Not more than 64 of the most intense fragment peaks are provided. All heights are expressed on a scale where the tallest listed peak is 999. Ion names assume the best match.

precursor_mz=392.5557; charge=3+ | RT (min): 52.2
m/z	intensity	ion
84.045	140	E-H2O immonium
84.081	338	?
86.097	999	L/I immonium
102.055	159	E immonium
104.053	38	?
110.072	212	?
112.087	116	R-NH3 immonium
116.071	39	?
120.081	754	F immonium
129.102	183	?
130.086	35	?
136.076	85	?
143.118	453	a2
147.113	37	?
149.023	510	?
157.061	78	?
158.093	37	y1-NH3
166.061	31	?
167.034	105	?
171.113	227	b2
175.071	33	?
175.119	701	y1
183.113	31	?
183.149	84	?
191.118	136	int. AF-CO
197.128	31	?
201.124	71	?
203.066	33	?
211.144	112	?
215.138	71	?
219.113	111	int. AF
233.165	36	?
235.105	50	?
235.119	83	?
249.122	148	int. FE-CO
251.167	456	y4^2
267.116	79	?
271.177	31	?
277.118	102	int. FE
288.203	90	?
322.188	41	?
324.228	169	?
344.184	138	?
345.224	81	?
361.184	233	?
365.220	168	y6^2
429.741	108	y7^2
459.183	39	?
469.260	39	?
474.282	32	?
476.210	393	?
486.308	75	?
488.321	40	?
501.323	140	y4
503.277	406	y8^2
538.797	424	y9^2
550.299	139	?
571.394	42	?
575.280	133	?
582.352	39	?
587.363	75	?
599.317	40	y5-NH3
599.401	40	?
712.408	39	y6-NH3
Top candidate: VAFELDGLRR
Confidence: 98%
Modified residues: none; Chemical formula: C52H86N16O15; Calculated mass: 1174.6459 Da; Precursor mass error: -0.5 ppm; Cleavages seen: 6 of 9; Protein's organism: Myxococcus xanthus; Neutral mass: 1174.645 Da; Residues the ladder does not order: L5-D6, G7-R9

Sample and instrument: The sample comes from Myxococcus xanthus DK 1622. Recorded for this sample: strain: DK1622 derivative. Proteins were subjected to digestion with trypsin. The mass spectrometer used for acquisition was Q Exactive.